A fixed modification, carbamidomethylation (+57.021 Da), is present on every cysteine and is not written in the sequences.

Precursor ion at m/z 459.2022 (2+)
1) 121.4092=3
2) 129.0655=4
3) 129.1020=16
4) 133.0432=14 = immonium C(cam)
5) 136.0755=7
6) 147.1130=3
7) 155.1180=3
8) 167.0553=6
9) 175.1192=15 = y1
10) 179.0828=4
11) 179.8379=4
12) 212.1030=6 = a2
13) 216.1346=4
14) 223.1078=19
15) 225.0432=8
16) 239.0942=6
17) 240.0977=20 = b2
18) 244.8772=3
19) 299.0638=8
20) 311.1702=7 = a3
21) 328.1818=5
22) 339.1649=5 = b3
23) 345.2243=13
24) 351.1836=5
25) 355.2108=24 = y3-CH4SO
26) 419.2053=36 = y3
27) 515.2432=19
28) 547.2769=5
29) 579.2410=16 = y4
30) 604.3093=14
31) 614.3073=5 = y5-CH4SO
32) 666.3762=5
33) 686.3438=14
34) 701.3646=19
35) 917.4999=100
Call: [Gln->pyro-Glu]-QQVCPM[Oxidation]R
Confidence: 95%
Theoretical neutral mass: 916.3895 Da | Matched intensity: 33%

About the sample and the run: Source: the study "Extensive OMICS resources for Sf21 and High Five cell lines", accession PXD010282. Species listed for the study: Spodoptera frugiperda and Trichoplusia ni. Conditions of this sample: strain: High Five; material: cells; extract: tryptic peptides, high pH reversed-phase prefractionated; method: MaxQuant Andromeda peak list, HCD FTMS. Digestion protease: trypsin. Processing: isotope clusters collapsed and converted to charge 1; other peaks left as measured.